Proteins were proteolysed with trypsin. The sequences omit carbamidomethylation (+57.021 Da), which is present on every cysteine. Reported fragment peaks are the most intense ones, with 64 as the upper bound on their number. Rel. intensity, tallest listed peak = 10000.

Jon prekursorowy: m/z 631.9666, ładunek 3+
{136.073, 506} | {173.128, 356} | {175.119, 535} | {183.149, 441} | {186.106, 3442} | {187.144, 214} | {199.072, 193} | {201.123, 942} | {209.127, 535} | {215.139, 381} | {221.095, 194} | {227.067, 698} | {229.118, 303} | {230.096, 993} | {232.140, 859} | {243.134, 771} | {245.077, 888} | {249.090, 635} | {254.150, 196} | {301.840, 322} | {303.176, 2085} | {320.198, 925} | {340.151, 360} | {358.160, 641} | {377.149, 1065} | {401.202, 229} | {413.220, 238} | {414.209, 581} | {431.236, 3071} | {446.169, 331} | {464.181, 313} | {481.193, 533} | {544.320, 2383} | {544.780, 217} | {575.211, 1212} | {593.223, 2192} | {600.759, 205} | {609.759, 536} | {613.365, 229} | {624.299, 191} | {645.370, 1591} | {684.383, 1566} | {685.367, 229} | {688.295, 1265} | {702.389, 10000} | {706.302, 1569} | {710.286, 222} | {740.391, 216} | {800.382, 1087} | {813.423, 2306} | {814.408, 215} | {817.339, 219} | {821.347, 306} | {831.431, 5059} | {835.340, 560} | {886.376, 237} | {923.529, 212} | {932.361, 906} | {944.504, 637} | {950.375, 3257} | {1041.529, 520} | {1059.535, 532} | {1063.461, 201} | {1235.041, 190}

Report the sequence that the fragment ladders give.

With a charge of 3+, the precursor at m/z 631.9666 amounts to 1892.878 Da as a neutral molecule.

In the y series, reading runs from the C-terminus and begins at water plus a proton (19.018):
y1 175.119: +156.101 = R
y2 232.140: +57.021 = G
y3 303.176: +71.036 = A
y4 431.236: +128.060 = Q
y5 544.320: +113.084 = L/I
y6 645.370: +101.050 = T
y7 702.389: +57.019 = G
y8 831.431: +129.042 = E
y10 1059.535: +228.104 = possibly D + L/I, or E + V, or M + P, or N + N
Whole peptide (MH+) minus the last y ion: 834.35 = a gap of unknown composition

b ladder as read from the N-terminus, with a proton (1.007) as the base:
b2 249.090: +248.083 = possibly M(+15.99) + T
b3 377.149: +128.059 = Q
b4 464.181: +87.032 = S
b5 593.223: +129.042 = E
b6 706.302: +113.079 = L/I
b8 950.375: +244.073 = possibly D + E, or M(+15.99) + P
b9 1063.461: +113.086 = L/I

From b 706.302, y 1059.535 and the neutral mass: 129.06 = E
From b 950.375, y 1059.535 and the neutral mass: 115.02 = D

Combined: {248.083}QSELEDLEGTLQAGR. These steps give only the mass of each gap. Leu and Ile weigh the same, so both are written L.

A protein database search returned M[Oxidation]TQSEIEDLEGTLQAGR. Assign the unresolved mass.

- M[Oxidation]T: calculated 248.083, observed 248.083
Peptide mass: 1892.879 Da (calculated).

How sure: near certain
Marked peaks: y1 175.119, int(TL-28) 187.144, int(DL-28) 201.123, int(TL) 215.139, a2 221.095, int(ED-18) 227.067, int(DL) 229.118, y2 232.140, int(EI) 243.134, int(ED) 245.077, b2 249.090, y3 303.176, int(IED-18) 340.151, int(IED) 358.160, b3 377.149, int(LEGT) 401.202, y4-17 414.209, y4 431.236, b4-18 446.169, b4 464.181, y5 544.320, b5-18 575.211, b5 593.223, y6 645.370, y7-18 684.383, y7-17 685.367, b6-18 688.295, y7 702.389, b6 706.302, y8-18 813.423, y8-17 814.408, b7-18 817.339, y8 831.431, b8-64 886.376, b8-18 932.361, b8 950.375, y10-18 1041.529, y10 1059.535, b9 1063.461